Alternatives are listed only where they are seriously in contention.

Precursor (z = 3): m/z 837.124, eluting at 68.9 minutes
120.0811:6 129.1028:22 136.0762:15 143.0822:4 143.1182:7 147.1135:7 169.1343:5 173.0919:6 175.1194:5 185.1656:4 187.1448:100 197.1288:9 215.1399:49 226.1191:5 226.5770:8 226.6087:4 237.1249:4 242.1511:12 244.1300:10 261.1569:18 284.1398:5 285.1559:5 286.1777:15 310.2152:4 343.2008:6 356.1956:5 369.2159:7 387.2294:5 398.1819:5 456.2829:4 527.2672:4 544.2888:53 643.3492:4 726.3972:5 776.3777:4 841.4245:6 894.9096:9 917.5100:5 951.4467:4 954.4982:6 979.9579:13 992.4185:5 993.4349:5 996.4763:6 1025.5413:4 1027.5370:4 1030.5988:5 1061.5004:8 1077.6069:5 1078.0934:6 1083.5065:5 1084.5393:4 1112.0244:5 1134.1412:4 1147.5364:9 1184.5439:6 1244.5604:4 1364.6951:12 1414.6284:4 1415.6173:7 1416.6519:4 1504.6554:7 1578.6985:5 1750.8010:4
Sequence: KDVISIVDKFPNQALDFYGALR (good, 90%)
Theoretical neutral mass: 2508.3377 Da
Matched intensity: 15%
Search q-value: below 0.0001
Precursor neutral mass: 2508.350 Da
Order taken from the database: K1-D2, S5-F10, P11-Q13, F17-L21
Explained peaks:
- 175.12: y1
- 726.40: y6
- 841.42: y7
- 954.50: y8
- 1025.54: y9
- 1364.70: y12
- 1027.54: y18++
- 244.13: b2
- 343.20: b3
- 456.28: b4
- 226.12: b2-H2O
- 120.08: F immonium
- 136.08: Y immonium

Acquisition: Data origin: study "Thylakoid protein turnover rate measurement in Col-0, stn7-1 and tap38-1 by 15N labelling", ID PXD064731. Biological source: Arabidopsis thaliana. Sample details: strain: Col-0; genotype: wild type; treatment: 15N metabolic labelling. Digestion of the proteins employed trypsin. Fragmentation was carried out by HCD, with Orbitrap Exploris 240 as the instrument.